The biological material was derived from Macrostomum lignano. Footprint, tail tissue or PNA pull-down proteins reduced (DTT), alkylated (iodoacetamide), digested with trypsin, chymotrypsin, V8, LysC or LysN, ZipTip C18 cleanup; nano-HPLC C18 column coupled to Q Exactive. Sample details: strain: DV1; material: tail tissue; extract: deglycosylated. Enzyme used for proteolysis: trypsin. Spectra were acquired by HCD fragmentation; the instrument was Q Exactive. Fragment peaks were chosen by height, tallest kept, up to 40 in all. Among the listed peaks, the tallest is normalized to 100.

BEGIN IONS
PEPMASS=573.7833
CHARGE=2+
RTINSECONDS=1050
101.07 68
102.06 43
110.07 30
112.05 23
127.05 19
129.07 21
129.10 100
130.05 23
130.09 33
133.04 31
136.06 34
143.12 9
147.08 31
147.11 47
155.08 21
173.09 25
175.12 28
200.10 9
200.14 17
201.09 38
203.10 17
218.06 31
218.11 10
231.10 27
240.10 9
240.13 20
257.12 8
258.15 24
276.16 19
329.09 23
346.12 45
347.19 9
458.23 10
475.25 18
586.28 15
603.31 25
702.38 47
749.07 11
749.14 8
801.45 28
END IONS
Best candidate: C[Carbamidomethyl]GQVVQQAEK (prob. 0.99)
Molecular formula: C46H79N15O17S
Monoisotopic mass: 1145.5499 Da
Matched intensity: 58%
Bond coverage: 8 of 9
Observed mass: 1145.552 Da
Order taken from the database: C1-G2
Fragment annotation:
  101.07 imm. Q
  102.06 imm. E
  129.10 y1-H2O+
  130.09 y1-NH3+
  133.04 a1+
  147.11 y1+
  218.06 b2+
  258.15 y2-H2O+
  276.16 y2+
  329.09 b3-NH3+
  346.12 b3+
  347.19 y3+
  458.23 y4-NH3+
  475.25 y4+
  586.28 y5-NH3+
  603.31 y5+
  702.38 y6+
  801.45 y7+